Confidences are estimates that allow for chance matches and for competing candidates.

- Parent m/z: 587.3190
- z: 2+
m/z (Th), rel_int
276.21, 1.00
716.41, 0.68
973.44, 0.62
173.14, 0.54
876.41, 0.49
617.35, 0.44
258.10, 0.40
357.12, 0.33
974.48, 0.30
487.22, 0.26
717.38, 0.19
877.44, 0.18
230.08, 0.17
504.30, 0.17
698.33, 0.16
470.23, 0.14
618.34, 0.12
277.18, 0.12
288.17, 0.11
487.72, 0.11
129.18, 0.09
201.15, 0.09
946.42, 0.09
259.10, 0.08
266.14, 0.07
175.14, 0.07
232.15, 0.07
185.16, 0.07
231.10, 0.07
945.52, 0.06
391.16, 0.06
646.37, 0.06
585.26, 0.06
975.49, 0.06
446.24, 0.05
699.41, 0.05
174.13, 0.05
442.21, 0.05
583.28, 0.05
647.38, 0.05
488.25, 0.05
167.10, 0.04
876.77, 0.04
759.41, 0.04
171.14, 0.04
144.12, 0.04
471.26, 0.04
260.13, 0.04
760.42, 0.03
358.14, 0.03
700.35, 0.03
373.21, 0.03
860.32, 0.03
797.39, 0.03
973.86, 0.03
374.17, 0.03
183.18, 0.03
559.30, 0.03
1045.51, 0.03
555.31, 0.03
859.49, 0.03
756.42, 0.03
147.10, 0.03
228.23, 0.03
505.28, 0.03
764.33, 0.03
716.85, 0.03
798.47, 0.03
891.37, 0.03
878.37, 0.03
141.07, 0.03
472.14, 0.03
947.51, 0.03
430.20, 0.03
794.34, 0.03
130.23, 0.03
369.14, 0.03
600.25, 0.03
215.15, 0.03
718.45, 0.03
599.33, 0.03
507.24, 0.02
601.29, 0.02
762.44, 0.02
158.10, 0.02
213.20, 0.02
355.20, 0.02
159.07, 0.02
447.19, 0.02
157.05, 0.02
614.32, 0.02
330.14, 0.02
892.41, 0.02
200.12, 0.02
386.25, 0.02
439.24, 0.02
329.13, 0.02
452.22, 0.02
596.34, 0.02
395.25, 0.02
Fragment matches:
m/z 175.14: y1 +R
m/z 276.21: y2 +T
m/z 391.16: y3 +D
m/z 504.30: y4 +I
m/z 617.35: y5 +I
m/z 716.41: y6 +V
m/z 876.41: y7 +C(cam)
m/z 973.44: y8 +P
m/z 487.72: y8++
m/z 201.15: b2 +TV
m/z 157.05: y1-H2O
m/z 158.10: y1-NH3
m/z 258.10: y2-H2O
m/z 373.21: y3-H2O
m/z 599.33: y5-H2O
m/z 698.33: y6-H2O
m/z 183.18: b2-H2O
m/z 173.14: a2
m/z 430.20: a4
m/z 505.28: y4 isotope
m/z 618.34: y5 isotope
Top candidate: TVPC(cam)VIIDTR (very strong)
PTMs: carbamidomethylation on C4
Formula: C50H88N14O16S
Monoisotopic mass: 1172.6223 Da
Backbone bonds with an ion: 8 of 9
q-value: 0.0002
Protein's organism: Trichodesmium erythraeum
Measured neutral mass: 1172.623 Da
Order not shown by the fragments: T1-V2

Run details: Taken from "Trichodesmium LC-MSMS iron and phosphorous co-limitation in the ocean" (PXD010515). The sample originates from Trichodesmium erythraeum IMS101. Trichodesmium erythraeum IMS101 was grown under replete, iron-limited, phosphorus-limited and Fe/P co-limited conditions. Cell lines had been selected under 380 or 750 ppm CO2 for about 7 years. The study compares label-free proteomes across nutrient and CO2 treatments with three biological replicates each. The sample: strain: IMS101. Peptides were produced with trypsin as the protease. The mass spectrometer used for acquisition was Orbitrap Fusion. Fragments were measured at unit resolution, so match them within 0.5 m/z.